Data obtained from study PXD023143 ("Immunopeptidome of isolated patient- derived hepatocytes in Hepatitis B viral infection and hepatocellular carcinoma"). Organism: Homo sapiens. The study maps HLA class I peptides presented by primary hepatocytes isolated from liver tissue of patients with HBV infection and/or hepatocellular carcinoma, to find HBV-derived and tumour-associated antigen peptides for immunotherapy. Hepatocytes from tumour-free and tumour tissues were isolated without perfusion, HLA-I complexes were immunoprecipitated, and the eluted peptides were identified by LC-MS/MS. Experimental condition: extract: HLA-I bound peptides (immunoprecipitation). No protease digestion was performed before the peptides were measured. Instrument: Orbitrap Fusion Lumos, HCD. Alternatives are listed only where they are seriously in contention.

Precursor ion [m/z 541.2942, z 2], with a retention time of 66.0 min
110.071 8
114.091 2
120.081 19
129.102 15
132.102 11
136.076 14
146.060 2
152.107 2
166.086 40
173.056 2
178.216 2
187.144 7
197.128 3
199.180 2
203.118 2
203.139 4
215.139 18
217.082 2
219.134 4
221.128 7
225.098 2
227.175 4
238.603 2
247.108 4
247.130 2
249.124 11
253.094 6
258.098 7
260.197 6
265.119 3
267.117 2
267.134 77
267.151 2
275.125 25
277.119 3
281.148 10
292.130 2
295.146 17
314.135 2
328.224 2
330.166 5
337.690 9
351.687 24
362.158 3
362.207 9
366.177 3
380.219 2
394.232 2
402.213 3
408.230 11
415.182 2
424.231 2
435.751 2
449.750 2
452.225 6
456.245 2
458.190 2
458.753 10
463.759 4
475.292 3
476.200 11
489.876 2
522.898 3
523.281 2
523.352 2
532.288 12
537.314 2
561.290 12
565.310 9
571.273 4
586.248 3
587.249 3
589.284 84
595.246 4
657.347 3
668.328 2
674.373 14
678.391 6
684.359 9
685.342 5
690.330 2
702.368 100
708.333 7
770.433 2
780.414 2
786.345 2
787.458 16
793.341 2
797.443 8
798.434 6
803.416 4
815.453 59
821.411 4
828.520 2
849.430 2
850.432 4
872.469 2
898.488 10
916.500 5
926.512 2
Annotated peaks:
ion	m/z
y1	166.086
y2	267.134
y3	380.219
b2	275.125
b3	362.158
b4	476.200
b4^2+	238.603
b5	589.284
b5^2+	295.146
b6	702.368
b6^2+	351.687
b7	815.453
b7^2+	408.230
b8	916.500
b8^2+	458.753
y2-H2O	249.124
y3-H2O	362.207
y4-H2O	475.292
y8-H2O	926.512
y8-H2O^2+	463.759
b4-H2O	458.190
b5-H2O	571.273
b6-H2O	684.359
b6-NH3	685.342
b7-H2O	797.443
b7-NH3	798.434
b8-H2O	898.488
b8-H2O^2+	449.750
a2	247.130
a5	561.290
a6	674.373
a7	787.458
precursor-H2O^2+	532.288
int LT-CO	187.144
int LT-H2O	197.128
int IL-CO	199.180
int LT	215.139
int HS	225.098
int IL	227.175
int LLT	328.224
int HSNI	452.225
imm H	110.071
imm F	120.081
Proposed sequence: HHSNILLTF, secure
Modifications: none | Chemical formula: C50H76N14O13 | Calculated mass: 1080.5716 Da | Intensity explained: 75% | Cleavages seen: 7 of 8 | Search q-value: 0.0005 | Organism: Homo sapiens | Observed mass: 1080.574 Da